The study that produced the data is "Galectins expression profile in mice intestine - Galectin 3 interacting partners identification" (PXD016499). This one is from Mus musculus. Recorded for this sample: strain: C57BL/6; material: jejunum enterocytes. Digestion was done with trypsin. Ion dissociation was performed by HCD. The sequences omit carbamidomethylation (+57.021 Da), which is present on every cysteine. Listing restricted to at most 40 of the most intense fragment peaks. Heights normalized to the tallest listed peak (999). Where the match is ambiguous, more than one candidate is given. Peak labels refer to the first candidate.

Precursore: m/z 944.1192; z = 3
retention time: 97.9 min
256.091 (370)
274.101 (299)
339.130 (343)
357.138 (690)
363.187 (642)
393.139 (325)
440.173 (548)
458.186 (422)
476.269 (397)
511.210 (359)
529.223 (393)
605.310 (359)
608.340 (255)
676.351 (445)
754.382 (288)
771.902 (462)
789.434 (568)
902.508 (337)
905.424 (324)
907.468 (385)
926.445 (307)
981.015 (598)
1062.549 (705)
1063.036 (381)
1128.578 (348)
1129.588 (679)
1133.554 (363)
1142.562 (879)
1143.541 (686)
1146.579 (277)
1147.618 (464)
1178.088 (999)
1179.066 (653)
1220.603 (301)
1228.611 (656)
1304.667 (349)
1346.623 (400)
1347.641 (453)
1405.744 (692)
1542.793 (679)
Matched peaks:
y3 363.187
y4 476.269
y5 605.310
y6 676.351
y7 789.434
y8 902.508
y13 1405.744
y14 1542.793
y14²⁺ 771.902
y17²⁺ 907.468
y18²⁺ 981.015
y19²⁺ 1062.549
y20²⁺ 1142.562
y21²⁺ 1178.088
y22²⁺ 1228.611
b3 274.101
y20-H2O²⁺ 1133.554
b3-H2O 256.091
b4-H2O 357.138
b5-H2O 458.186
b6-H2O 529.223
Peptide: N[Deamidated]GTTTACYFGTIHTDSSLILAEITDK [confident, 98%]
Chemical formula: C122H192N30O45S
Calculated mass: 2829.3379 Da
Precursor mass error: -0.7 ppm
Cleavages seen: 15 of 25
Precursor neutral mass: 2829.336 Da